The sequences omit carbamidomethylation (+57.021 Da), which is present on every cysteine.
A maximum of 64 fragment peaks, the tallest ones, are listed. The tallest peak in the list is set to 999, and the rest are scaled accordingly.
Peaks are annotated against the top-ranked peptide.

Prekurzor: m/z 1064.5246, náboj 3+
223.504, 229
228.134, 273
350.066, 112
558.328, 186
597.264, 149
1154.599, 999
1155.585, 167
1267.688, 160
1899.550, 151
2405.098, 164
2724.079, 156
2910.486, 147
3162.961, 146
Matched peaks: y5+ at 597.264; y10+ at 1154.599; y11+ +I at 1267.688; b2+ +LN at 228.134; int PTFIV at 558.328
Rank 1: LNVDDNQGVAMRYDVYAIPTFIVFMN(+0.98)GK
P(correct): 0.55
Precursor neutral mass: 3190.552 Da

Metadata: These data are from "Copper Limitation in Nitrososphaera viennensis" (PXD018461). Material from Nitrososphaera viennensis EN76 was analysed. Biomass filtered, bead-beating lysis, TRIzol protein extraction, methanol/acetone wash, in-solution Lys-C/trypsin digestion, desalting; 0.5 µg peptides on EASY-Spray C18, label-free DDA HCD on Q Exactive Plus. The sample: strain: EN76; material: cells; treatment: copper limitation (TETA chelator); time: 13 days; extract: TRIzol protein extract. The digesting enzyme was trypsin. Recorded on Q Exactive Plus. The software merged each recognised isotope cluster into one peak at charge 1.